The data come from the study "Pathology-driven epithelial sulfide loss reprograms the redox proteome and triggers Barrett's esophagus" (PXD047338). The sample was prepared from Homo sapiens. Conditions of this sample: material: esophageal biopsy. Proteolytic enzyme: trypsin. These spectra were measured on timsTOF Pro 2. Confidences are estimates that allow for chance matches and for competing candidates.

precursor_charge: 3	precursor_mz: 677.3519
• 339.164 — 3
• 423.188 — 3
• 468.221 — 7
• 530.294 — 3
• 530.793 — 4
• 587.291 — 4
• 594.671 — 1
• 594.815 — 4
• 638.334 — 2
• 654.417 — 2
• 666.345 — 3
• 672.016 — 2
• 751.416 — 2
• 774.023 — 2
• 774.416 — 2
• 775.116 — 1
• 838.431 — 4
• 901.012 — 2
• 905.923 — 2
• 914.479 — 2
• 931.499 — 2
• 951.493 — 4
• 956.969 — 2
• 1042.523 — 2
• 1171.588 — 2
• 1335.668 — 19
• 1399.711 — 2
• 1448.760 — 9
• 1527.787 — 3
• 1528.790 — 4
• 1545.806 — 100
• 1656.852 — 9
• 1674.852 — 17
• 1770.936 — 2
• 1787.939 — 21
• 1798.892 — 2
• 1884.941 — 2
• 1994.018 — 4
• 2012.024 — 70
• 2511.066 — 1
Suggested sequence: QNLEPLFEQYIN[Ammonia-loss]NLRR
Confidence: 35%
Close rivals: QNLEPLFEQYINN[Ammonia-loss]LRR [35%]
Observed mass: 2029.034 Da
Fragment matches, taking the likeliest candidate: 339.164 b(3)-NH3; 530.294 y(8)++; 594.815 y(9)++; 638.334 y(5)-NH3; 751.416 y(6)-NH3; 914.479 y(7)-NH3; 931.499 y(7); 951.493 y(15)++; 1042.523 y(8)-NH3; 1171.588 y(9)-NH3; 1335.668 y(10); 1448.760 y(11); 1527.787 y(12)-H2O; 1528.790 y(12)-NH3; 1545.806 y(12); 1656.852 y(13)-H2O; 1674.852 y(13); 1770.936 y(14)-NH3; 1787.939 y(14); 1884.941 y(15)-NH3